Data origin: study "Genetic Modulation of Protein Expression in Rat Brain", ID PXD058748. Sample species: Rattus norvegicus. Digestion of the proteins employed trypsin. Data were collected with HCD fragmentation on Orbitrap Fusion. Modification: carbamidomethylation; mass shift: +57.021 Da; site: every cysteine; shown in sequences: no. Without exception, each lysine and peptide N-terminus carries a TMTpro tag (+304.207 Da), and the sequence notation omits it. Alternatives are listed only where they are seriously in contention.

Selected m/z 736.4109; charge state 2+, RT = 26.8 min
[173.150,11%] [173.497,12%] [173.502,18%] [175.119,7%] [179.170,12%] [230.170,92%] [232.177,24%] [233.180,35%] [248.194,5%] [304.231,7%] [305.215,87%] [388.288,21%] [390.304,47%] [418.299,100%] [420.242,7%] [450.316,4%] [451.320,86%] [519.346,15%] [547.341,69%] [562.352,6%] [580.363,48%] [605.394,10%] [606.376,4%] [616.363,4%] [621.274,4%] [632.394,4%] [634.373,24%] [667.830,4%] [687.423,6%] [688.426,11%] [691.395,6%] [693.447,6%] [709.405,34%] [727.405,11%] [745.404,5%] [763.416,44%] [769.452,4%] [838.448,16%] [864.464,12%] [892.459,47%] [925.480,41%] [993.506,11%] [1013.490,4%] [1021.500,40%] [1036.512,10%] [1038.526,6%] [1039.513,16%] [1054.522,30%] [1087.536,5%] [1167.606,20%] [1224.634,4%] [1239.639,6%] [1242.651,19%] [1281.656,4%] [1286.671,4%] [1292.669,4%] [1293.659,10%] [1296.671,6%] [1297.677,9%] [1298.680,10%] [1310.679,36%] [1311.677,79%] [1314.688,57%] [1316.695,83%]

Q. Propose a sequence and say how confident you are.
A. LESEEEK
How sure: firm

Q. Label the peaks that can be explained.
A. intact tag at 305.215 | a1 at 390.304 | b1 at 418.299 | y1 at 451.320 | a2 at 519.346 | b2 at 547.341 | y2-H2O at 562.352 | y2 at 580.363 | a3 at 606.376 | b3-H2O at 616.363 | b3 at 634.373 | y3-H2O at 691.395 | y3 at 709.405 | p-H2O^2 at 727.405 | b4-H2O at 745.404 | b4 at 763.416 | y4 at 838.448 | a5 at 864.464 | b5 at 892.459 | y5 at 925.480 | a6 at 993.506 | b6 at 1021.500 | y6-H2O at 1036.512 | y6 at 1054.522

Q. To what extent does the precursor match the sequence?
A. The computed m/z is 736.4104; the error is therefore +0.7 ppm.

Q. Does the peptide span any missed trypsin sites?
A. No missed sites.